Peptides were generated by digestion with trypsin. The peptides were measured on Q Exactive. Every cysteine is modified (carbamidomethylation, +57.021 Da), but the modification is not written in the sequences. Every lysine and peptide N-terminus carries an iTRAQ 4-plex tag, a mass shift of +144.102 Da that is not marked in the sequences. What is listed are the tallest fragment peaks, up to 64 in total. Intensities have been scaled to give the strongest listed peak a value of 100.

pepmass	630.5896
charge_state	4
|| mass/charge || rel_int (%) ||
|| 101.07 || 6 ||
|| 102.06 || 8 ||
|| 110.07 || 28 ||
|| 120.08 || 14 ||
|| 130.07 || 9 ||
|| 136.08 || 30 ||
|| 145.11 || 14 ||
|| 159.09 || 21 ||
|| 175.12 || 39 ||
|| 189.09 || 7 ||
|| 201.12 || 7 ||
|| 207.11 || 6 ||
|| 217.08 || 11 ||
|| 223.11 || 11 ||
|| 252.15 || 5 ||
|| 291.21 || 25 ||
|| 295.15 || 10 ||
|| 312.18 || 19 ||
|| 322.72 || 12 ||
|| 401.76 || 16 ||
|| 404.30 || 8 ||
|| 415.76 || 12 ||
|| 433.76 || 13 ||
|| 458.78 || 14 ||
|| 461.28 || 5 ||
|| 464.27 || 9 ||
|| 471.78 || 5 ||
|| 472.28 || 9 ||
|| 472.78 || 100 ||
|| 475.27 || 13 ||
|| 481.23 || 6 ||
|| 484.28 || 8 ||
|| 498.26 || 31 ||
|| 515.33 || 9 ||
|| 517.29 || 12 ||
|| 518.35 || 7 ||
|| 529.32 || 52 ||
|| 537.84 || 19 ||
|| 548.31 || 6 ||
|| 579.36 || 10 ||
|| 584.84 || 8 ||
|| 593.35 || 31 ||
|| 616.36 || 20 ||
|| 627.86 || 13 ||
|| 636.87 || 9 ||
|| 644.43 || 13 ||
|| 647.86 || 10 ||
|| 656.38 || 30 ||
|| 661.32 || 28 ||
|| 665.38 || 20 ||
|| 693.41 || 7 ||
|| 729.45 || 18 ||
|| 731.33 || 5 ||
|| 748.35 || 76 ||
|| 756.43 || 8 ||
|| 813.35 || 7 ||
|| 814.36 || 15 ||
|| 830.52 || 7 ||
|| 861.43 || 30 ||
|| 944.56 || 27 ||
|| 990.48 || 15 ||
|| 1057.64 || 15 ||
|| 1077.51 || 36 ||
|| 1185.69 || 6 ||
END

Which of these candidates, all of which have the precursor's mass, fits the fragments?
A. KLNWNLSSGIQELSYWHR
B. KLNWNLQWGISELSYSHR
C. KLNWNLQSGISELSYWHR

Candidate C. b and y ions with a match: 16 for A, 12 for B and 20 for C.

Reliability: 99%
Peak assignments: 101.07 Imm-Q | 102.06 Imm-E | 110.07 Imm-H | 136.08 Imm-Y | 145.11 tag ion | 159.09 Imm-W | 175.12 y1 | 189.09 internal SE-CO | 201.12 internal IS | 217.08 internal SE | 295.15 y2-NH3 | 312.18 y2 | 322.72 b3(2+) | 415.76 b4(2+) | 464.27 b5-NH3(2+) | 472.78 b5(2+) | 481.23 y3-NH3 | 498.26 y3 | 529.32 b6(2+) | 584.84 b7-NH3(2+) | 593.35 b7(2+) | 627.86 b8-H2O(2+) | 636.87 b8(2+) | 644.43 b3 | 656.38 b9-H2O(2+) | 661.32 y4 | 665.38 b9(2+) | 731.33 y5-NH3 | 748.35 y5 | 756.43 b11-H2O(2+) | 830.52 b4 | 861.43 y6 | 944.56 b5 | 990.48 y7 | 1057.64 b6 | 1077.51 y8 | 1185.69 b7